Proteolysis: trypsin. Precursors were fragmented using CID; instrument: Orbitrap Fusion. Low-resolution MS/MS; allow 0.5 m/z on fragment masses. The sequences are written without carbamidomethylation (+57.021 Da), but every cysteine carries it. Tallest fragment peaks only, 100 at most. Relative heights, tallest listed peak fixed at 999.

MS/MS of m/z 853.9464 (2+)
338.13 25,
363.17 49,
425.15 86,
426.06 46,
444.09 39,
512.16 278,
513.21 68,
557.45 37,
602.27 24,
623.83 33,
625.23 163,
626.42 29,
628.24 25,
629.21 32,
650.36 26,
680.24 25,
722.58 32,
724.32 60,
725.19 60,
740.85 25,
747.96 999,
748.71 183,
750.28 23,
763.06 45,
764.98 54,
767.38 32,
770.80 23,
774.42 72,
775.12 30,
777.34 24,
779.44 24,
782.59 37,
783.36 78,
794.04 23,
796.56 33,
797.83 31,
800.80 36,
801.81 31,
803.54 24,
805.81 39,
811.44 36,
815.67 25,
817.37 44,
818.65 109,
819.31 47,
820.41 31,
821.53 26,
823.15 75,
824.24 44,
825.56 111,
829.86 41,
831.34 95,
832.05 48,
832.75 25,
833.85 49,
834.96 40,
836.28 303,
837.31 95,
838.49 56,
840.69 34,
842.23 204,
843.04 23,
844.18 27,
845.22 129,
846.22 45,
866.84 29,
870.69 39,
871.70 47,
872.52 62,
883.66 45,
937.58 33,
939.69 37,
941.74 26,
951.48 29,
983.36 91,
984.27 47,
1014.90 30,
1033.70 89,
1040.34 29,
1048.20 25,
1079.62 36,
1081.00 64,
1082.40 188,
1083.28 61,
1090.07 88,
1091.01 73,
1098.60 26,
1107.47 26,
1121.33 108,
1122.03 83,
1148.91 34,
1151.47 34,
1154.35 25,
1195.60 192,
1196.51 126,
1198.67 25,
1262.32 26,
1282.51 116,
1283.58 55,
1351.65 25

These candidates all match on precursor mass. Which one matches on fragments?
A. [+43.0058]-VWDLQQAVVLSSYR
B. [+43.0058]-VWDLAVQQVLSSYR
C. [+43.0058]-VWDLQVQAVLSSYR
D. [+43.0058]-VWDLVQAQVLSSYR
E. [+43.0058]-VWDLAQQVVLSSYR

(E)
Matching b and y ions: 13 for A, 14 for B, 12 for C, 12 for D and 16 for E.

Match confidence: 90%
Identified fragments: 512.16 y4; 1195.60 b10; 1082.40 b9; 625.23 y5; 1196.51 b10 isotope; 1282.51 b11; 983.36 b8; 425.15 y3; 513.21 y4 isotope; 1083.28 b9 isotope; 724.32 y6; 1283.58 b11 isotope; 984.27 b8 isotope; 444.09 b3; 626.42 y5 isotope; 951.48 y8; 1351.65 b12-H2O; 628.24 b5; 338.13 y2